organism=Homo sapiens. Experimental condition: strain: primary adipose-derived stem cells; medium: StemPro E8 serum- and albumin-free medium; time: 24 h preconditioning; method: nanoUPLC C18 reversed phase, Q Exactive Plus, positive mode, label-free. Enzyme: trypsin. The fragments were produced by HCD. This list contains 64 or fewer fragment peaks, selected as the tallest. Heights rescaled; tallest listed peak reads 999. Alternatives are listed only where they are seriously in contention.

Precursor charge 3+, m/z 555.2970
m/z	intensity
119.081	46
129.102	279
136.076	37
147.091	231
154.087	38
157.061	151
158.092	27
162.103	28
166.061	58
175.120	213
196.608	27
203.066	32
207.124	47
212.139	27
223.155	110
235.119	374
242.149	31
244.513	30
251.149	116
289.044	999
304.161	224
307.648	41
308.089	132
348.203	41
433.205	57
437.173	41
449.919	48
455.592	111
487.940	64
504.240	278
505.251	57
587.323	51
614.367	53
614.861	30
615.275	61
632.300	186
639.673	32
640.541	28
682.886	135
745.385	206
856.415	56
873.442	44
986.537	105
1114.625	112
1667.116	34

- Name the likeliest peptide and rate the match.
  SDPHIKLQLQAEER
Posterior probability: 99%

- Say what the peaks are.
  175.12 -> y1; 304.16 -> y2; 433.21 -> y3; 504.24 -> y4; 632.30 -> y5; 745.39 -> y6; 873.44 -> y7; 986.54 -> y8; 1114.63 -> y9; 682.89 -> y11²⁺; 455.59 -> y11³⁺; 487.94 -> y12³⁺; 203.07 -> b2; 437.17 -> b4; 158.09 -> y1-NH3; 615.28 -> y5-NH3; 307.65 -> y5-H2O²⁺; 856.42 -> y7-NH3; 348.20 -> internal-PHI